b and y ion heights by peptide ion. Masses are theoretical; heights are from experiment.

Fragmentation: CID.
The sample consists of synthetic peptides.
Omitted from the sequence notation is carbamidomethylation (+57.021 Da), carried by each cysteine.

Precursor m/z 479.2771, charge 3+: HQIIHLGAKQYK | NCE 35
[147.113,18%] <y1>
[190.108,1%] <b3++>
[266.125,22%] <b2>
[310.176,8%] <y2>
[315.180,100%] <b5++>
[319.187,4%] <y5++>
[347.698,12%] <y6++>
[371.722,42%] <b6++>
[379.209,27%] <b3>
[400.232,58%] <b7++>
[404.240,73%] <y7++>
[438.235,20%] <y3>
[492.293,43%] <b4>
[529.311,14%] <y9++>
[563.828,16%] <b10++>
[566.330,14%] <y4>
[585.853,77%] <y10++>
[629.352,51%] <b5>
[637.367,17%] <y5>
[645.359,40%] <b11++>
[649.883,98%] <y11++>
[694.388,77%] <y6>
[742.436,10%] <b6>
[799.457,3%] <b7>
[807.472,24%] <y7>
[870.494,4%] <b8>
[944.531,2%] <y8>
[998.589,1%] <b9>
[1057.615,1%] <y9>
[1170.699,1%] <y10>

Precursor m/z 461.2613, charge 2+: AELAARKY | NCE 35
[182.081,5%] <y1>
[201.087,32%] <b2>
[269.161,2%] <y4++>
[304.679,3%] <y5++>
[310.176,4%] <y2>
[314.171,14%] <b3>
[361.221,100%] <y6++>
[385.208,4%] <b4>
[425.743,12%] <y7++>
[456.245,1%] <b5>
[466.277,4%] <y3>
[537.314,29%] <y4>
[608.352,53%] <y5>
[612.346,5%] <b6>
[721.436,39%] <y6>
[740.441,8%] <b7>
[850.478,1%] <y7>

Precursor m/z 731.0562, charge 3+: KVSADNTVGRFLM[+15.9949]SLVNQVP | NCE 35
[215.139,1%] <y2>
[228.171,1%] <b2>
[251.137,1%] <b5++>
[308.158,1%] <b6++>
[315.203,1%] <b3>
[343.198,1%] <y3>
[386.240,1%] <b4>
[408.217,1%] <b8++>
[436.727,1%] <b9++>
[457.241,1%] <y4>
[501.267,1%] <b5>
[514.778,1%] <b10++>
[556.309,1%] <y5>
[588.312,1%] <b11++>
[615.310,1%] <b6>
[644.854,1%] <b12++>
[669.393,1%] <y6>
[688.871,1%] <y12++>
[716.357,1%] <b7>
[718.372,2%] <b13++>
[738.406,1%] <y13++>
[756.425,1%] <y7>
[761.888,1%] <b14++>
[788.929,1%] <y14++>
[815.426,1%] <b8>
[818.430,4%] <b15++>
[845.951,1%] <y15++>
[867.964,13%] <b16++>
[872.447,1%] <b9>
[903.460,1%] <y8>
[903.464,1%] <y16++>
[924.985,5%] <b17++>
[938.983,1%] <y17++>
[982.499,1%] <y18++>
[989.015,32%] <b18++>
[1016.544,1%] <y9>
[1028.548,1%] <b10>
[1032.033,1%] <y19++>
[1038.549,100%] <b19++>
[1163.613,1%] <y10>
[1175.617,1%] <b11>
[1288.701,1%] <b12>
[1848.964,1%] <b17>

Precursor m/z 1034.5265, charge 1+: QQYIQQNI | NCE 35
[374.203,17%] <y3>
[420.188,15%] <b3>
[502.262,83%] <y4>
[533.272,32%] <b4>
[615.346,41%] <y5>
[661.330,65%] <b5>
[778.409,87%] <y6>
[789.389,100%] <b6>
[903.432,69%] <b7>
[906.468,21%] <y7>

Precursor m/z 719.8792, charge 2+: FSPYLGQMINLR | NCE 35
[235.108,2%] <b2>
[288.203,6%] <y2>
[332.160,1%] <b3>
[387.718,1%] <y6++>
[402.246,26%] <y3>
[416.229,1%] <y7++>
[495.224,6%] <b4>
[515.330,21%] <y4>
[554.303,2%] <y9++>
[608.308,34%] <b5>
[646.345,35%] <y11++>
[646.370,35%] <y5>
[665.329,7%] <b6>
[774.429,16%] <y6>
[793.388,8%] <b7>
[831.451,100%] <y7>
[924.428,9%] <b8>
[944.535,34%] <y8>
[1037.512,15%] <b9>
[1107.598,8%] <y9>
[1151.555,4%] <b10>
[1204.651,10%] <y10>
[1264.639,5%] <b11>
[1291.683,1%] <y11>

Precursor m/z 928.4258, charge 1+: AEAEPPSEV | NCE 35
[334.161,1%] <y3>
[401.167,1%] <b4>
[431.214,4%] <y4>
[498.219,1%] <b5>
[528.266,100%] <y5>
[595.272,1%] <b6>
[657.309,3%] <y6>
[682.304,4%] <b7>
[728.346,4%] <y7>
[811.347,33%] <b8>
[857.389,1%] <y8>